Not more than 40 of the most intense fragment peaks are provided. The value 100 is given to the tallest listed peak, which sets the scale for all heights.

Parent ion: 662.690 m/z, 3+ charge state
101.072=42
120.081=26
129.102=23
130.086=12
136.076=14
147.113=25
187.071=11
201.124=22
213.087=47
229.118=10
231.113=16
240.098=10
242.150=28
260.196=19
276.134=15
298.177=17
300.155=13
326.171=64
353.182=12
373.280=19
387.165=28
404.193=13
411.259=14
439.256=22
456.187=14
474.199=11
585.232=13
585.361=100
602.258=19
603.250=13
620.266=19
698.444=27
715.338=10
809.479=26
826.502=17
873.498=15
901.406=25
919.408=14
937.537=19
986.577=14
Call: QFQSQ[Deamidated]LADLQQLPDILK, 0.95
Intensity explained: 83%
Peaks accounted for: 101.072 -> a1, 120.081 -> imm(F), 129.102 -> y1-H2O, 130.086 -> y1-NH3, 147.113 -> y1, 187.071 -> int. AD, 201.124 -> int. DL-CO, 213.087 -> int. PD, 229.118 -> int. DL, 242.150 -> int. LQ, 260.196 -> y2, 276.134 -> b2, 300.155 -> int. LAD, 326.171 -> int. LPD, 373.280 -> y3, 387.165 -> b3-NH3, 404.193 -> b3, 439.256 -> int. LPDI, 474.199 -> b4-NH3, 585.361 -> y5, 602.258 -> b5-H2O, 620.266 -> b5, 698.444 -> y6, 715.338 -> b6-H2O, 809.479 -> y7-NH3, 826.502 -> y7, 901.406 -> b8-H2O, 919.408 -> b8, 937.537 -> y8-NH3

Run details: The sample comes from Homo sapiens. Experimental condition: material: ejaculated spermatozoa. Cleaved with trypsin. Ion dissociation was performed by HCD.